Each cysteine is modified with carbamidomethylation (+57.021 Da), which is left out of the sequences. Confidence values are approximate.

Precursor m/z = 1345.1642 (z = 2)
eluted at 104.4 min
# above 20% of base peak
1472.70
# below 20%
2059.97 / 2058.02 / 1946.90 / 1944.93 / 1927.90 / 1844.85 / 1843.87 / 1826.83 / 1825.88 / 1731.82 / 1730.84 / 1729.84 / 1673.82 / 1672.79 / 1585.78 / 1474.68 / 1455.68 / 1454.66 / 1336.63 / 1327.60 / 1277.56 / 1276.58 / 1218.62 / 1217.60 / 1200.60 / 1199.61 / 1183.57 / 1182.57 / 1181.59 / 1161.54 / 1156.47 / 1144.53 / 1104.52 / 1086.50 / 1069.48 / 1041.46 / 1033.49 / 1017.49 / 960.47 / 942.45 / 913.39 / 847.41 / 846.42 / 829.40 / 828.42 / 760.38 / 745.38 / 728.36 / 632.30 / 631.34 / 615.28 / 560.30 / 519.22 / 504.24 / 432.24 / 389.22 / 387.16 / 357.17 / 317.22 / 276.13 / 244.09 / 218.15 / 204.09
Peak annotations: 218.15 -> y2 +AK, 317.22 -> y3 +V, 432.24 -> y4 +D, 560.30 -> y5 +Q, 631.34 -> y6 +A, 760.38 -> y7 +E, 847.41 -> y8 +S, 1033.49 -> y9 +W, 1161.54 -> y10 +Q, 1276.58 -> y11 +D, 1472.70 -> y13 +PV, 1585.78 -> y14 +L, 1672.79 -> y15 +S, 1729.84 -> y16 +G, 1843.87 -> y17 +N, 1944.93 -> y18 +T, 2058.02 -> y19 +L, 357.17 -> b3 +IDQ, 504.24 -> b4 +F, 632.30 -> b5 +Q, 745.38 -> b6 +L, 846.42 -> b7 +T, 960.47 -> b8 +N, 1017.49 -> b9 +G, 1104.52 -> b10 +S, 1217.60 -> b11 +L, 1144.53 -> y10-NH3, 1454.66 -> y13-H2O, 1455.68 -> y13-NH3, 1826.83 -> y17-NH3, 1927.90 -> y18-NH3, 615.28 -> b5-NH3, 728.36 -> b6-NH3, 828.42 -> b7-H2O, 829.40 -> b7-NH3, 942.45 -> b8-H2O, 1086.50 -> b10-H2O, 1199.61 -> b11-H2O, 1200.60 -> b11-NH3, 1825.88 -> b16-NH3, 1336.63 -> prec-NH3++, 244.09 -> int. DQ, 276.13 -> int. QF, 389.22 -> int. FQL, 519.22 -> int. DQFQ, 1730.84 -> y16 isotope
Top hit: IDQFQLTNGSLPVDQWSEAQDVAK
Estimated confidence: 99%
Chemical formula: C118H181N31O41
Calculated monoisotopic mass: 2688.3031 Da
Precursor error: +4.0 ppm
Backbone bonds with an ion: 19 of 23
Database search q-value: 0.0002
Stretches of unproven order: I1-Q3, P12-V13, A23-K24

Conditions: Experimental condition: organism: Loripes orbiculatus with symbionts (Candidatus Thiodiazotropha taylori, Shewanella sp.); material: gill tissue; setting: intertidal seagrass sediment. Digestion: trypsin. Instrument = Q Exactive HF; fragmentation = HCD.